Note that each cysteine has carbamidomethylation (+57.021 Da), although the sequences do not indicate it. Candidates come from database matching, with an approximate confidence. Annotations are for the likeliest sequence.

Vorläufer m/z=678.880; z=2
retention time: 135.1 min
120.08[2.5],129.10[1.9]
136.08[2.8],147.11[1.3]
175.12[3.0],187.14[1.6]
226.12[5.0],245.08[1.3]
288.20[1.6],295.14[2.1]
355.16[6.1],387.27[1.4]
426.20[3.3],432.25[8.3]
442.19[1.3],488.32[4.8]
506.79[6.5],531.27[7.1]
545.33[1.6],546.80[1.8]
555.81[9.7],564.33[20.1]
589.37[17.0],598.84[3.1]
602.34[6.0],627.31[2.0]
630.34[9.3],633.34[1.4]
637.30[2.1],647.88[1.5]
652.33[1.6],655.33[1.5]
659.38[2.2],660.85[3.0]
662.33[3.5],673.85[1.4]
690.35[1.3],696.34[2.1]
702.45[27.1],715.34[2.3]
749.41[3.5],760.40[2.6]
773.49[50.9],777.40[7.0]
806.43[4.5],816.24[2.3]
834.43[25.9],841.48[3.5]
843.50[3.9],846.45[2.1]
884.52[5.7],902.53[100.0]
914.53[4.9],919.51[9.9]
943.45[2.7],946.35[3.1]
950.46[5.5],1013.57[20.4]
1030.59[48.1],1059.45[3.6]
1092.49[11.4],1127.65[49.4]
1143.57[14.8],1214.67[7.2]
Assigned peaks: 175.12 [y1 +R], 288.20 [y2 +L], 387.27 [y3 +V], 488.32 [y4 +T], 589.37 [y5 +T], 702.45 [y6 +L], 773.49 [y7 +A], 902.53 [y8 +E], 1030.59 [y9 +Q], 1127.65 [y10 +P], 564.33 [y10 2+], 1214.67 [y11 +S], 884.52 [y8-H2O], 1013.57 [y9-NH3], 506.79 [y9-H2O 2+], 555.81 [y10-NH3 2+], 598.84 [y11-H2O 2+], 226.12 [int. PQ], 355.16 [int. PQE], 426.20 [int. PQEA], 442.19 [int. SPQE]
What it could be:
  AASPQEALTTVLR (secure, 99%)
Formula: C58H101N17O20; Calculated monoisotopic mass: 1355.7409 Da; Matched intensity: 68%; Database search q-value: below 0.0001

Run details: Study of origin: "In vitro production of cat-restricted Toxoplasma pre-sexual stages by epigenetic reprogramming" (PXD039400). Organisms in this study: Homo sapiens and Toxoplasma gondii RH. Sample conditions: strain: RH AP2XII-1 mAID / AP2XI-2 mAID; material: infected human foreskin fibroblast cells; genotype: AP2XII-1 and AP2XI-2 conditional double knockdown (auxin-inducible degron); treatment: indole-3-acetic acid (AP2 depletion); time: 48 h; medium: DMEM with 10% fetal bovine serum. Protein digestion was performed with trypsin. Tandem mass spectra were obtained on Q Exactive HF.